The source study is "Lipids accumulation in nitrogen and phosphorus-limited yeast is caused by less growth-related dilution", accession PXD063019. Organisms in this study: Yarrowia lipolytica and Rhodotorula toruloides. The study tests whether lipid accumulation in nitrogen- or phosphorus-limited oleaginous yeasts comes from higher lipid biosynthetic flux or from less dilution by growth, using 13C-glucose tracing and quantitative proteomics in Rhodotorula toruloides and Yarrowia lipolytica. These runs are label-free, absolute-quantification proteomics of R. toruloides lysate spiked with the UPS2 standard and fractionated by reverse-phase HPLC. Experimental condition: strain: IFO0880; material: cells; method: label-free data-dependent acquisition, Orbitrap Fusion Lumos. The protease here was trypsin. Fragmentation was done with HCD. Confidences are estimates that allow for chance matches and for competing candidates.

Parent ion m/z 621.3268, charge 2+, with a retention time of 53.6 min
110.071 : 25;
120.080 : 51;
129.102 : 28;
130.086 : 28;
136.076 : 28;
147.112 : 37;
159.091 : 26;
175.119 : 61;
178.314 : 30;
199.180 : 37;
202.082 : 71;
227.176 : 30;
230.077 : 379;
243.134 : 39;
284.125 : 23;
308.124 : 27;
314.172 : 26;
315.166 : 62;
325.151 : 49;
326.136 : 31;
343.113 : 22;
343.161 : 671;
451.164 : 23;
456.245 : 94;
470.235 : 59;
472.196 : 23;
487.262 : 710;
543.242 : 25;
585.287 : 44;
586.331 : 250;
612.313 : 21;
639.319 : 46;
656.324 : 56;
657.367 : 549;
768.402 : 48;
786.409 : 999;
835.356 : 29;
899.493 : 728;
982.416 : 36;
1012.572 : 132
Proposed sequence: NDLLEAVPSGAR
Posterior probability: 99%
Elemental formula: C52H88N16O19
Monoisotopic mass: 1240.6412 Da
Intensity explained: 91%
Bonds covered: 7 of 11
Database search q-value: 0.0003
Neutral mass: 1240.639 Da
Identified fragments: 175.12 [y1], 199.18 [int(LL-CO)], 202.08 [a2], 227.18 [int(LL)], 230.08 [b2], 243.13 [int(LE)], 314.17 [int(LEA)], 315.17 [a3], 325.15 [b3-H2O], 326.14 [b3-NH3], 343.16 [b3], 456.25 [b4], 470.24 [y5-NH3], 487.26 [y5], 585.29 [b5], 586.33 [y6], 656.32 [b6], 657.37 [y7], 768.40 [y8-H2O], 786.41 [y8], 899.49 [y9], 1012.57 [y10]